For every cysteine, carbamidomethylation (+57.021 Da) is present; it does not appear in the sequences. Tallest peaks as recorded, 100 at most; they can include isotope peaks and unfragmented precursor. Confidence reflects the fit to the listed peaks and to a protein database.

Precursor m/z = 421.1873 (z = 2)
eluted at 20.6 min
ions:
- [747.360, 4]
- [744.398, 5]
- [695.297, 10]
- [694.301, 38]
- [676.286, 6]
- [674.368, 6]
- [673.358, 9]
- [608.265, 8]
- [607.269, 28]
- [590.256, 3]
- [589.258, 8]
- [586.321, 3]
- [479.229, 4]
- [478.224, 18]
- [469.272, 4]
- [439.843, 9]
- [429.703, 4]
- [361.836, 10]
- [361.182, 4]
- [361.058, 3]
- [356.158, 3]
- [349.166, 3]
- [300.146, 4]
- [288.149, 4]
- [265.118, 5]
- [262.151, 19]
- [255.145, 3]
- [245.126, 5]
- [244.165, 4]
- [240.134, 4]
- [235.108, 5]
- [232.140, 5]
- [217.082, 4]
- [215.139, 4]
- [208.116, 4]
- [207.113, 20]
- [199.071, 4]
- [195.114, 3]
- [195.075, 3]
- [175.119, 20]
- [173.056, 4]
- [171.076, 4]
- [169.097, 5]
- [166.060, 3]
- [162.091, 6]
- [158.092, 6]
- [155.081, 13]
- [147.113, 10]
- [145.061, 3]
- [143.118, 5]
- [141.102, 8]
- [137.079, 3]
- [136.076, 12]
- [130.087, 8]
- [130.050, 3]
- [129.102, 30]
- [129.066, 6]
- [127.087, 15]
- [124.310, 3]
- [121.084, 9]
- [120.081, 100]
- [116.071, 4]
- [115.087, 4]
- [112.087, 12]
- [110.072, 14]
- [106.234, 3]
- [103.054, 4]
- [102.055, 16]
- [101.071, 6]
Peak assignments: y1 = 175.119, y2 = 262.151, y4 = 478.224, y5 = 607.269, y6 = 694.301, b2 = 235.108, y1-NH3 = 158.092, y2-NH3 = 245.126, y5-H2O = 589.258, y6-H2O = 676.286, a2 = 207.113, int SE-H2O = 199.071, int SE = 217.082, Imm-E = 102.055, Imm-R-NH3 = 112.087, Imm-F = 120.081, Imm-F+i = 121.084, a2+i = 208.116, y4+i = 479.229, y5-H2O+i = 590.256
Top hit: FSESESR
ID confidence: very likely
Close rivals: none in contention
Modified residues: none | Formula: C34H52N10O15 | Calculated mass: 840.3614 Da | Matched intensity: 52% | Cleavages seen: 5 of 6 | Source protein: Uncharacterized protein KIAA1671 (KIAA1671, Q9BY89) | Protein's organism: Homo sapiens | Precursor neutral mass: 840.360 Da

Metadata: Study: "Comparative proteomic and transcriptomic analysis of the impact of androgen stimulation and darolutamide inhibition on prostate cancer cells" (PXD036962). Sample source (organism): Homo sapiens. Experimental condition: strain: VCaP; material: prostate cancer cell line. Digested with trypsin. Mass spectrometer Q Exactive Plus, fragmentation HCD.